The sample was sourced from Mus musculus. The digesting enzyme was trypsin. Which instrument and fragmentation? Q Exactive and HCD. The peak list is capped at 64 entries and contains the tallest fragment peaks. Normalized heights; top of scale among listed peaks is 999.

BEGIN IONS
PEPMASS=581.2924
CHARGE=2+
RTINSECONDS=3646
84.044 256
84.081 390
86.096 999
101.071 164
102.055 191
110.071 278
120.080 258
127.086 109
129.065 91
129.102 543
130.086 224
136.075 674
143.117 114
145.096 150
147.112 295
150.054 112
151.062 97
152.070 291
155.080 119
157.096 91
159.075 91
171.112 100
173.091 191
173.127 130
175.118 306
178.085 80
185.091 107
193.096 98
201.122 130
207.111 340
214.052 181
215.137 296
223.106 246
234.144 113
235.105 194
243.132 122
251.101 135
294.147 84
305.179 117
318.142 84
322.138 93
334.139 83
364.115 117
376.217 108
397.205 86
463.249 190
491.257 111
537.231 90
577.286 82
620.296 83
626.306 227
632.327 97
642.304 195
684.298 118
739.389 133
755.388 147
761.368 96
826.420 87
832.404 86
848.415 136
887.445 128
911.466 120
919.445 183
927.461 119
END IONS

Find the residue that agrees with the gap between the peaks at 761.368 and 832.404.
Observed difference: 71.036. Matching residue: alanine (A). Residue mass: 71.037.

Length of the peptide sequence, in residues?
10 residues in total.

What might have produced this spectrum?
ELSAEELSQR (0.99)

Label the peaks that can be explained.
84.044: immonium E-H2O; 86.096: immonium L/I; 101.071: immonium Q; 102.055: a1; 175.118: y1; 215.137: a2; 243.132: b2; 632.327: y5; 761.368: y6; 832.404: y7; 919.445: y8